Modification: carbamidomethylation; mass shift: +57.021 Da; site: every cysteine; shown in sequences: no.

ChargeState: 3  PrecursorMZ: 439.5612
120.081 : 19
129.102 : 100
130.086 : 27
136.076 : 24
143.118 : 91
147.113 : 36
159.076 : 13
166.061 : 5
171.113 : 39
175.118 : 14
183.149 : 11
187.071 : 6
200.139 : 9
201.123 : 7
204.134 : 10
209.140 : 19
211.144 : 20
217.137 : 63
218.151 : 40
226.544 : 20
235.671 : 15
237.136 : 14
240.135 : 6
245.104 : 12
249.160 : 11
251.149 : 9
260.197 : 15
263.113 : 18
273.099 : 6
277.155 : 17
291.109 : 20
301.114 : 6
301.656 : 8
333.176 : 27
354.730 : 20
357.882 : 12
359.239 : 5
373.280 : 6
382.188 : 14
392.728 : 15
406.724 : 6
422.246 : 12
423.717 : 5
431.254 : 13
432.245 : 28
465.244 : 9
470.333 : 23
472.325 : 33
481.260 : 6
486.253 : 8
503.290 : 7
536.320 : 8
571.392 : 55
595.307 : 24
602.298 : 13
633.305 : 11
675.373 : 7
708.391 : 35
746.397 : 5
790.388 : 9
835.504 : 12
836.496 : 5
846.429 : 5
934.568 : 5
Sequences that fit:
1. IDANLDDKIDGK - 0.90
Modified residues: none
Elemental formula: C55H93N15O22
Theoretical neutral mass: 1315.6620 Da
Error: -0.1 ppm
Bonds covered: 6 of 11
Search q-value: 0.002
Protein's organism: Fervidobacterium pennivorans
Observed mass: 1315.662 Da
Matched peaks: 129.102 [y(1)-H2O] | 130.086 [y(1)-NH3] | 147.113 [y(1)] | 201.123 [a(2)] | 204.134 [y(2)] | 432.245 [y(4)] | 602.298 [y(11)++] | 675.373 [y(6)] | 790.388 [y(7)]
Likely also present: MLHVVEHPLIK [z=3] - 260.197 [y(2)] | 373.280 [y(3)] | 382.188 [b(3)] | 470.333 [y(4)] | 481.260 [b(4)] | 835.504 [y(7)] | 846.429 [b(7)] | 934.568 [y(8)]

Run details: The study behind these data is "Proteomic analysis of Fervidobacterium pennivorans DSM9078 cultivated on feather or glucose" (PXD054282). Sample from Fervidobacterium pennivorans DSM 9078. Recorded for this sample: strain: DSM 9078; genome: CP003260. Digest: trypsin. Instrument for these spectra: Orbitrap Exploris 480.